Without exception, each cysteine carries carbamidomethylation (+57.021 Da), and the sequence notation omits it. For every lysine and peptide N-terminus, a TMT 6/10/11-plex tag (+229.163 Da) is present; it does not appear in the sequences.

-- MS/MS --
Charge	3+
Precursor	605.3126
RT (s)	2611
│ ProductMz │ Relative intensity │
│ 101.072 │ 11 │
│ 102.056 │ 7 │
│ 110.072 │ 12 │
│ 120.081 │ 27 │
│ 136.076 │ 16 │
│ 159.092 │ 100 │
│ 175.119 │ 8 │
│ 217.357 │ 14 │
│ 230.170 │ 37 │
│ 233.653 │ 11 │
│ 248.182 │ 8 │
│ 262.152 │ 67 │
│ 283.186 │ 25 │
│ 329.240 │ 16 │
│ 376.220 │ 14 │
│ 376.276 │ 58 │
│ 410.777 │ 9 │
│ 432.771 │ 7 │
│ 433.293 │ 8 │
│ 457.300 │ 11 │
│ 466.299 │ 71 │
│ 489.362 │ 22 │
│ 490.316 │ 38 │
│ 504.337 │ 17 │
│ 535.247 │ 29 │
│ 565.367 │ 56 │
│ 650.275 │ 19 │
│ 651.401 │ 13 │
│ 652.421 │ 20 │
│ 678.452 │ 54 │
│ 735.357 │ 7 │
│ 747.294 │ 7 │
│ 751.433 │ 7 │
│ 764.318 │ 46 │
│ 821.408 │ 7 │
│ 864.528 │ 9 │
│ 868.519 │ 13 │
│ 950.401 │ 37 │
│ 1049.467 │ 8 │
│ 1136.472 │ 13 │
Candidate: VHVLWWNDSADSR
Probability correct: 99%
Mods: only the fixed ones; Formula: C79[13C]4H121N22[15N]O23; Intensity explained: 65%; Bonds covered: 10 of 12; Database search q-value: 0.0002; Measured neutral mass: 1812.916 Da
What each peak is: 175.12 -> y1 | 262.15 -> y2 | 535.25 -> y5 | 650.28 -> y6 | 764.32 -> y7 | 950.40 -> y8 | 1136.47 -> y9 | 329.24 -> b1 | 466.30 -> b2 | 233.65 -> b2(2+) | 565.37 -> b3 | 283.19 -> b3(2+) | 678.45 -> b4 | 864.53 -> b5 | 432.77 -> b5(2+) | 747.29 -> y7-NH3 | 110.07 -> imm(H) | 159.09 -> imm(W) | 230.17 -> cleaved tag

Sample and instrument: Sampled organism(s): Rattus norvegicus. The sample: material: adenohypophysis; multiplexed conditions: negative control and GnRH (gonadorelin) treated. The digesting enzyme was trypsin. The spectra come from Q Exactive HF, and fragmentation was by HCD.